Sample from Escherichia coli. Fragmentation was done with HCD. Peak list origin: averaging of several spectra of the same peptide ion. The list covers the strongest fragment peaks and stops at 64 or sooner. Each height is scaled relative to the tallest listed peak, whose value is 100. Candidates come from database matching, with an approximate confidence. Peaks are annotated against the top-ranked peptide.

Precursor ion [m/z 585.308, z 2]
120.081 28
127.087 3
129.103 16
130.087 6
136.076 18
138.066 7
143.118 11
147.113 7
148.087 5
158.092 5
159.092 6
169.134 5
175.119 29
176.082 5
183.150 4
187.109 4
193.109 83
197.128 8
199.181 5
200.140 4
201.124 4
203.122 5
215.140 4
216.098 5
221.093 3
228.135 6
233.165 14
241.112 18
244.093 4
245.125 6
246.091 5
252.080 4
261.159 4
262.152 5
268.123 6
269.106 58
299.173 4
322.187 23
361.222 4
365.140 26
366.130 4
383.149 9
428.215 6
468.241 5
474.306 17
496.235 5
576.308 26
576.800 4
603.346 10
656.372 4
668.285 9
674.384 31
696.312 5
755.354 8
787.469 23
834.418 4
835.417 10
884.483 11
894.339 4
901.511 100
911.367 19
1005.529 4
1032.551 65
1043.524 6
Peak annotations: 175.119: y1, 262.152: y2, 361.222: y3, 474.306: y4, 603.346: y5, 674.384: y6, 787.469: y7, 901.511: y8, 1032.551: y9, 269.106: b2, 383.149: b3, 496.235: b4, 696.312: b6, 158.092: y1-NH3, 245.125: y2-NH3, 656.372: y6-H2O, 884.483: y8-NH3, 365.140: b3-H2O, 241.112: a2, 468.241: a4, 576.308: prec-H2O^2, 576.800: prec-NH3^2, 187.109: int. VS, 200.140: int. NI-CO, 228.135: int. NI, 246.091: int. MN, 299.173: int. NIA, 428.215: int. NIAE
Sequences that fit:
1. HMNIAELVSR (99%)
Modified residues: none
Molecular formula: C49H84N16O15S
Theoretical neutral mass: 1168.6023 Da
Explained intensity: 58%
Cleavages seen: 9 of 9
Order not shown by the fragments: none